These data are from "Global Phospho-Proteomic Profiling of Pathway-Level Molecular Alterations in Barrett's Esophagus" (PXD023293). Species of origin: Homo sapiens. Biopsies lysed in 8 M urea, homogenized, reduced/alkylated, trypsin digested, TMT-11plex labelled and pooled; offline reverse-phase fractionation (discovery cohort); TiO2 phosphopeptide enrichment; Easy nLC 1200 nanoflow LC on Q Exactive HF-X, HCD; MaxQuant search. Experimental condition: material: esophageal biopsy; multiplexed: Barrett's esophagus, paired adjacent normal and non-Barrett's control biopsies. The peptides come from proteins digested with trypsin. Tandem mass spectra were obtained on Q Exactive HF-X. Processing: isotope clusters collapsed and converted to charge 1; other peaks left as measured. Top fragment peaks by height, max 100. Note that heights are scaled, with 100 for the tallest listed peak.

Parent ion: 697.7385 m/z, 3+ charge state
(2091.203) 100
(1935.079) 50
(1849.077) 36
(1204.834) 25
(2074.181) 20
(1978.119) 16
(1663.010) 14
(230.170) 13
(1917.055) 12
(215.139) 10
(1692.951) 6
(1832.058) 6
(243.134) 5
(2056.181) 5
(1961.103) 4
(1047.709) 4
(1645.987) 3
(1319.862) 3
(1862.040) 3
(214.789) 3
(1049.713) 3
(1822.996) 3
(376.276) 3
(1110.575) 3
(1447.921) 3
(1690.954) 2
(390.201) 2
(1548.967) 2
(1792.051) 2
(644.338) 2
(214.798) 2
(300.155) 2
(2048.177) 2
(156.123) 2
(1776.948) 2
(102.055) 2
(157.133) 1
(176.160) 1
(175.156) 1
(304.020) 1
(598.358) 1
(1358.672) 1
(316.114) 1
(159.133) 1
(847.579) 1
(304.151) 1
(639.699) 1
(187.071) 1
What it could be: {"LEGENTQDK(+229.16)NK(+229.16)K(+229.16)": "99%"}
Calculated mass: 2090.1940 Da
Error: -0.2 ppm
Matched intensity: 65%
Bonds covered: 11 of 11
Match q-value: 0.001
Protein: Staphylococcal nuclease domain-containing protein 1 (SND1, Q7KZF4)
Residues: 378-389
Peak assignments: 376.276 is y1 | 847.579 is y3 | 1204.834 is y4 | 1319.862 is y5 | 1447.921 is y6 | 1548.967 is y7 | 1663.010 is y8 | 1792.051 is y9 | 1849.077 is y10 | 1978.119 is y11 | 243.134 is b2 | 300.155 is b3 | 1358.672 is b10 | 1645.987 is y8-NH3 | 1832.058 is y10-NH3 | 1961.103 is y11-NH3 | 215.139 is a2 | 2091.203 is prec | 316.114 is internal EGE | 102.055 is Imm-E | 230.170 is tag ion